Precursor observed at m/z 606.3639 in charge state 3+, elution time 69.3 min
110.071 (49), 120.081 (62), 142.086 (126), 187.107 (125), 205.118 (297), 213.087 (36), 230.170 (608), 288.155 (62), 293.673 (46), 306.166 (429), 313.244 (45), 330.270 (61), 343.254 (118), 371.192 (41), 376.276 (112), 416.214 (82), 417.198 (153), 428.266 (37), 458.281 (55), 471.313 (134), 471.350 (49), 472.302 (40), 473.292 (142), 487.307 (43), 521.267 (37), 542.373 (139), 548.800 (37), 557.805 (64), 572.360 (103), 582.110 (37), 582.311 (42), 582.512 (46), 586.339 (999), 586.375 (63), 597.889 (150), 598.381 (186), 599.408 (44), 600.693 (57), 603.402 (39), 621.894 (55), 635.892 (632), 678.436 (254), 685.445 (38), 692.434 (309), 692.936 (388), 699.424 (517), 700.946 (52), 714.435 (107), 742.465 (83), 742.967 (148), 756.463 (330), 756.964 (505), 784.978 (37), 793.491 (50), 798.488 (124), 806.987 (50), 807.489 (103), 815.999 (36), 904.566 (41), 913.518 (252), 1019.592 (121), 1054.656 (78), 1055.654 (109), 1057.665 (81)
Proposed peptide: [TMT6plex]-DIQIVLDSNLTK[TMT6plex]
Posterior probability: 0.85
PTMs: a TMT 6/10/11-plex tag on the N-terminus and a TMT 6/10/11-plex tag on K12 | Molecular formula: C75[13C]8H143N17[15N]2O25 | Calculated monoisotopic mass: 1816.0712 Da | Mass error: -0.7 ppm | Residues the ladder does not order: D1-I2, L6-T11
Assignments: 230.170 -> intact tag, 376.276 -> y1, 416.214 -> int SNLT, 458.281 -> b2, 586.339 -> b3, 600.693 -> p-17^3, 699.424 -> b4, 798.488 -> b5, 1019.592 -> y7

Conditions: Organism: Mus musculus. Conditions of this sample: strain: C57BL/6J; material: quadriceps muscle; extract: TiO2 phosphopeptide enrichment (acetyl-lysine flow-through); sex: male; mixed groups: young, aged, aged + Corylin, pooled reference. Protease: trypsin. Data acquired on Orbitrap Fusion Lumos.